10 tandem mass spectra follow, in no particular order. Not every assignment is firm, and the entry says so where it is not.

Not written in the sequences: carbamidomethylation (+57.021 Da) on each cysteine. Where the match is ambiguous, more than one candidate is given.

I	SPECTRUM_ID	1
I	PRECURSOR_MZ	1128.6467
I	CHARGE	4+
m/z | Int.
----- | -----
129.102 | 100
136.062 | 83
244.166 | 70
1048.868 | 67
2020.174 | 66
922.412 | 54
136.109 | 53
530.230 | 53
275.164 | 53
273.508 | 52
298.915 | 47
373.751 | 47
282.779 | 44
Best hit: no peptide assigned

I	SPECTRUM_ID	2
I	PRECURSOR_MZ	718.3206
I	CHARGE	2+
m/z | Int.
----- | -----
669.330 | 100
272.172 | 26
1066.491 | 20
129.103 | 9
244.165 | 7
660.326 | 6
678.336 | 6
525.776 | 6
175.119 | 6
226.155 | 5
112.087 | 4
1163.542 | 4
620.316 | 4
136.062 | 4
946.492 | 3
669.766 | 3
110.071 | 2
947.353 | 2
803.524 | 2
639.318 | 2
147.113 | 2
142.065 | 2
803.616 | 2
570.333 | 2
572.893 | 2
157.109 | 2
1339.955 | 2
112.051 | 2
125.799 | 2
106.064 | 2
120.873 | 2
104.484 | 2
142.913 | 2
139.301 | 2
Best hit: not identified

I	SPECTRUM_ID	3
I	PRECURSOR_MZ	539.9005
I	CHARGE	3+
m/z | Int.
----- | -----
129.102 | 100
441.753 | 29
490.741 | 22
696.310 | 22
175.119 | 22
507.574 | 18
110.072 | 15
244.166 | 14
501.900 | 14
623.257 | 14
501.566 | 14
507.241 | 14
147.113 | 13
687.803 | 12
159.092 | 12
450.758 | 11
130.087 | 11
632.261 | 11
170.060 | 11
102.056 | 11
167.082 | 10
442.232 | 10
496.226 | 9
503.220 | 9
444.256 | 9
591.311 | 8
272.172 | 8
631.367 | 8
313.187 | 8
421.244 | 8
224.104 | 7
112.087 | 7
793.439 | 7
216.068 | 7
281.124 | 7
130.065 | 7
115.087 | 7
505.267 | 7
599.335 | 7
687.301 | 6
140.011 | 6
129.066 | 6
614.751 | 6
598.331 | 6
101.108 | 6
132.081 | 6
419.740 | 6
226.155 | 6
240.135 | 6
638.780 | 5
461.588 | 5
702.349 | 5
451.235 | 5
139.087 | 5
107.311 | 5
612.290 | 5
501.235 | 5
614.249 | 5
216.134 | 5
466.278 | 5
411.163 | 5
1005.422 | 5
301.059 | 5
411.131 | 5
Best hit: not identified

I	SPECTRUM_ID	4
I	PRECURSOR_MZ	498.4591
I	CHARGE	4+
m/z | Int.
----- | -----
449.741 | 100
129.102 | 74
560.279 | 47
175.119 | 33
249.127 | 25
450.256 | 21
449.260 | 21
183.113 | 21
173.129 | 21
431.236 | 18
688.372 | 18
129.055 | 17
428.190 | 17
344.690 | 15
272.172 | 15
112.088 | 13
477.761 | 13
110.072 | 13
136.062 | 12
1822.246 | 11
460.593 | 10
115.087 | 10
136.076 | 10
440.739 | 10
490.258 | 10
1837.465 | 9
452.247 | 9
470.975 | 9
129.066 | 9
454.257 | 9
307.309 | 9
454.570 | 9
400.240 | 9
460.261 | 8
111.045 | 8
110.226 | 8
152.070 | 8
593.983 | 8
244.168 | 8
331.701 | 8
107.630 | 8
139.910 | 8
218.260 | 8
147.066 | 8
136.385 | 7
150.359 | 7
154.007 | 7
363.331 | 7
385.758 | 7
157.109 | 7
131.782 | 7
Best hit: unassigned

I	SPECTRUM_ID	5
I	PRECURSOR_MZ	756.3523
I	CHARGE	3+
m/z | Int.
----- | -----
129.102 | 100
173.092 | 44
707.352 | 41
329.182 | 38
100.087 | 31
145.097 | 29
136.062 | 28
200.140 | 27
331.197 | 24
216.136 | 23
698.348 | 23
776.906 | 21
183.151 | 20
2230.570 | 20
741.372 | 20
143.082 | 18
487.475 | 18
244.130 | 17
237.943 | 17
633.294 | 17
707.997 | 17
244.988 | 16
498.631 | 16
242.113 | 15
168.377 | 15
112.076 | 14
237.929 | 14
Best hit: no peptide assigned

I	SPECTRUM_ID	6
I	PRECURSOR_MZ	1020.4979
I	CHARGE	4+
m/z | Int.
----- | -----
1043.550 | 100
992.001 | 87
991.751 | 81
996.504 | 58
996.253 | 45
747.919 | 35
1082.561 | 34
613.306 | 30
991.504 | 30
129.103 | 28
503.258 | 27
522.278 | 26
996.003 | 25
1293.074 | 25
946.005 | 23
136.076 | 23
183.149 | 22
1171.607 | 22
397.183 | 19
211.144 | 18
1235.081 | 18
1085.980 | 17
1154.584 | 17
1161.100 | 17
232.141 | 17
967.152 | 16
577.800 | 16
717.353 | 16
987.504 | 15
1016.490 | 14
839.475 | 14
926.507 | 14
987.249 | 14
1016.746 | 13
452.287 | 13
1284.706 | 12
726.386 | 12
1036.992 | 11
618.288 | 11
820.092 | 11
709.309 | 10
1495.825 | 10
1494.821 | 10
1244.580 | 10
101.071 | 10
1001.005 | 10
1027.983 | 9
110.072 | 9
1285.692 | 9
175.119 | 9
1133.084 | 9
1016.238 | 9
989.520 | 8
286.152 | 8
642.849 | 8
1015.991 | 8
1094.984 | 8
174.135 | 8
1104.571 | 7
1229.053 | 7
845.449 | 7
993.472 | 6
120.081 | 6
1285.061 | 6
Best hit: RGAAAADLLSSS[Phospho]PESQHGGTQSPGGGQPLLQPTKVDAAEGR
Est. probability: 0.65
Other contenders: RGAAAADLLSS[Phospho]SPESQHGGTQSPGGGQPLLQPTKVDAAEGR [0.20]; RGAAAADLLSSSPES[Phospho]QHGGTQSPGGGQPLLQPTKVDAAEGR [0.05]
The peaks do not settle the modification site.
Identified fragments (top candidate): 1043.550 -> y10 | 996.504 -> b11-NH3 | 996.253 -> precursor-H3PO4^4+ isotope | 747.919 -> y14^2+ | 1082.561 -> b12-H3PO4 | 613.306 -> b7 | 503.258 -> y5 | 522.278 -> y10^2+ | 996.003 -> precursor-H3PO4^4+ | 1293.074 -> b27^2+ | 946.005 -> y19^2+ | 183.149 -> int(PL-CO) | 1171.607 -> y11 | 397.183 -> int(PGGGQ) | 211.144 -> int(PL) | 1085.980 -> b22-H2O^2+ | 1161.100 -> y24^2+ | 232.141 -> y2 | 967.152 -> y29^3+ | 577.800 -> y11-NH3^2+ | 717.353 -> y7 | 1016.490 -> precursor-NH3^4+ isotope | 839.475 -> b9 | 926.507 -> b10 | 1016.746 -> precursor-NH3^4+ 2nd isotope | 452.287 -> int(QPLL) | 1284.706 -> y12 | 726.386 -> b8 | 618.288 -> y6 | 820.092 -> y25^3+ | 1495.825 -> y14 isotope | 1494.821 -> y14 | 101.071 -> imm(Q) | 110.072 -> imm(H) | 1285.692 -> y12 isotope | 175.119 -> y1 | 1016.238 -> precursor-NH3^4+ | 989.520 -> y20^2+ | 642.849 -> y12^2+ | 1015.991 -> precursor-H2O^4+ | 1094.984 -> b22^2+ | 1229.053 -> b26^2+ | 845.449 -> y8

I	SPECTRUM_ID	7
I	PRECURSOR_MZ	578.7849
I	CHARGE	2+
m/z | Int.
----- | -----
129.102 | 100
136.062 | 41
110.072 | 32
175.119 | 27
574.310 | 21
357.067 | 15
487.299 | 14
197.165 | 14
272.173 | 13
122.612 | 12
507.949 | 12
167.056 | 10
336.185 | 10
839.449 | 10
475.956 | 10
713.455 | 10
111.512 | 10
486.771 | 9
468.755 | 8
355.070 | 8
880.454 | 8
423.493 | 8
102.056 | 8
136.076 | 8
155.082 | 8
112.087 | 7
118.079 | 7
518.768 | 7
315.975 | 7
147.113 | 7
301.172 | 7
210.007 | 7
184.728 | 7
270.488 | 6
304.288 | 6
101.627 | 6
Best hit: unknown

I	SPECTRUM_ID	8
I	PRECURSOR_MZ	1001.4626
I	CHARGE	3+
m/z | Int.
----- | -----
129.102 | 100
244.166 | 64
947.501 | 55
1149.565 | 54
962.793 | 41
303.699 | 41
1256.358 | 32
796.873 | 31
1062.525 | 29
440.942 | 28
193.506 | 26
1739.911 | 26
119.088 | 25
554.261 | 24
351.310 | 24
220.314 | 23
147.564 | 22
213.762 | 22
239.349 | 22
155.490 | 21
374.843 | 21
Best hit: unknown

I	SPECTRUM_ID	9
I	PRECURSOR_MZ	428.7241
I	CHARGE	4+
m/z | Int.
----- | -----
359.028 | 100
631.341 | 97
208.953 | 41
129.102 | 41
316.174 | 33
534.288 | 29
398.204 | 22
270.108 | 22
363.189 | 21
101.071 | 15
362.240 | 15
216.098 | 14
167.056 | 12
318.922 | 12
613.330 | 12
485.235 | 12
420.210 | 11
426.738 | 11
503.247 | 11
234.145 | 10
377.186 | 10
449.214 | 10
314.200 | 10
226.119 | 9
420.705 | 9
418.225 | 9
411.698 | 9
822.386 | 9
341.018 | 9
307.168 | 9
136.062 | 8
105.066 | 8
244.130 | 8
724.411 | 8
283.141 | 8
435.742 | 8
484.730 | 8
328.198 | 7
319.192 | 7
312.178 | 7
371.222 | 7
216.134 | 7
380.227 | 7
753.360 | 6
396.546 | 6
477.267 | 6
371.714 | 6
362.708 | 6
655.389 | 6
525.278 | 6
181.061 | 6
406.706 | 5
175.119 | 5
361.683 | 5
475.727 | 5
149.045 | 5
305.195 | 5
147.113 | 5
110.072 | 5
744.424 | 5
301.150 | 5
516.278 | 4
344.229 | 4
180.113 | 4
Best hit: KRSS[Phospho]TLSQLPGDKSK
Est. probability: 0.40
Other contenders: KRS[Phospho]STLSQLPGDKSK [0.35]; KRSST[Phospho]LSQLPGDKSK [0.25]
The peaks do not settle the modification site.
Identified fragments (top candidate): 631.341 -> y6 | 129.102 -> y1-H2O | 316.174 -> y6^2+ | 534.288 -> y5 | 398.204 -> int(PGDK) | 270.108 -> int(PGD) | 101.071 -> imm(Q) | 362.240 -> y3 | 613.330 -> y6-H2O | 485.235 -> int(PGDKS) | 234.145 -> y2 | 377.186 -> b6^2+ | 420.705 -> b7^2+ | 411.698 -> b7-H2O^2+ | 822.386 -> b7-H2O | 307.168 -> y6-H2O^2+ | 435.742 -> b8-H3PO4^2+ | 484.730 -> b8^2+ | 328.198 -> b6-H3PO4^2+ | 216.134 -> y2-H2O | 753.360 -> b6 | 477.267 -> y4 | 371.714 -> b7-H3PO4^2+ | 655.389 -> b6-H3PO4 | 475.727 -> b8-H2O^2+ | 147.113 -> y1 | 744.424 -> y7 | 301.150 -> int(GDK) | 516.278 -> y5-H2O | 344.229 -> y3-H2O

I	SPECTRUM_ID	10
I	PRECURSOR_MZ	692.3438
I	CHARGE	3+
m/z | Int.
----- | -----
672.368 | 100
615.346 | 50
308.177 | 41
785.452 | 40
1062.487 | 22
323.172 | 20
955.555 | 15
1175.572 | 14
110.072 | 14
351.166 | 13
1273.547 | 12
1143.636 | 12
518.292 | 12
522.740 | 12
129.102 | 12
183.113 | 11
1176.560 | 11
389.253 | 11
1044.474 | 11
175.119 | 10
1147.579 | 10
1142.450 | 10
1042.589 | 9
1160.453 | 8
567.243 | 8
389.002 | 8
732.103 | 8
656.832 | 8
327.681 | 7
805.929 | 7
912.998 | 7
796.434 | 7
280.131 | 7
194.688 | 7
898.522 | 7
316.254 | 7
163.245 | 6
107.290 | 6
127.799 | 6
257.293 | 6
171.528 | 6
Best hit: QVSAS[Phospho]ELHTSGILGPETLR
Est. probability: 0.75
Other contenders: QVS[Phospho]ASELHTSGILGPETLR [0.20]
The peaks do not settle the modification site.
Identified fragments (top candidate): 672.368 -> y6 | 615.346 -> y5 | 308.177 -> y5^2+ | 785.452 -> y7 | 955.555 -> y9 | 110.072 -> imm(H) | 1273.547 -> b12-NH3 | 1143.636 -> y11 | 518.292 -> y4 | 389.253 -> y3 | 175.119 -> y1 | 1042.589 -> y10 | 1160.453 -> b11-NH3 | 327.681 -> y6-H2O^2+

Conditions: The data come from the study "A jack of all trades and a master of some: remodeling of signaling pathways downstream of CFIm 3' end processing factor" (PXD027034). The sample comes from Homo sapiens. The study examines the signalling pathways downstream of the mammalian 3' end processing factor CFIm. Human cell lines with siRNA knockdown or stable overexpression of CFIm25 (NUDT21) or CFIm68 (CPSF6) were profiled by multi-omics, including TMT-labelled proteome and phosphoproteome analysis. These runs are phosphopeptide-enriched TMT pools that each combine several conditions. Run on Q Exactive HF.